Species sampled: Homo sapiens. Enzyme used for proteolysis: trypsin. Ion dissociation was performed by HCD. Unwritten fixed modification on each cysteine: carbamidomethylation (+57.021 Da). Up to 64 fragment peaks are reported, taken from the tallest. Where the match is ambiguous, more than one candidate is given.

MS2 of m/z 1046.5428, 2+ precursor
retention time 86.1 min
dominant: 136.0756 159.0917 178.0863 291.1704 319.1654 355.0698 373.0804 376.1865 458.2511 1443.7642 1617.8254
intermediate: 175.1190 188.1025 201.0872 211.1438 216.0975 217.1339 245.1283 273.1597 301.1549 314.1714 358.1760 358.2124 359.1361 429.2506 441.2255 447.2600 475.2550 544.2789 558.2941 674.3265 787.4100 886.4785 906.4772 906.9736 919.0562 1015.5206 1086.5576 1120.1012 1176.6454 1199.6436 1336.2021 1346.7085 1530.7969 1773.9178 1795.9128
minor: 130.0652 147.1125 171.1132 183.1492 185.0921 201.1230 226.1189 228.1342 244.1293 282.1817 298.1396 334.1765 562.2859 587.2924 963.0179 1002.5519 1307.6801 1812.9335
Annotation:
175.1190 y1
458.2511 y3
587.2924 y4
674.3265 y5
787.4100 y6
886.4785 y7
1015.5206 y8
1086.5576 y9
1199.6436 y10
1346.7085 y11
1443.7642 y12
1530.7969 y13
1617.8254 y14
1773.9178 y16
319.1654 b2
376.1865 b3
475.2550 b4
562.2859 b5
441.2255 y3-NH3
301.1549 b2-H2O
358.1760 b3-H2O
544.2789 b5-H2O
178.0863 a1
291.1704 a2
447.2600 a4
171.1132 int(LG)
185.0921 int(SP)
201.0872 int(AE)
201.1230 int(LS)
217.1339 int(PF-CO)
226.1189 int(GVS-H2O)
244.1293 int(GVS)
245.1283 int(PF)
314.1714 int(LAE)
358.2124 int(PFL)
429.2506 int(PFLA)
558.2941 int(PFLAE)
136.0756 imm Y
159.0917 imm W
Peptide candidates:
* [Acetyl]-YLGVSSPFLAEVLSEPWR (confidence 99%)
Modifications: acetylation on the N-terminus
Monoisotopic mass: 2091.0677 Da
Precursor mass error: +1.6 ppm
Share of listed intensity explained: 73%
Backbone bonds with an ion: 15 of 17
Source protein: Carnitine O-palmitoyltransferase 1, muscle isoform (CPT1B, Q92523)
Residues: 666-683
Order not fixed by the main ion series: Y1-L2, P16-W17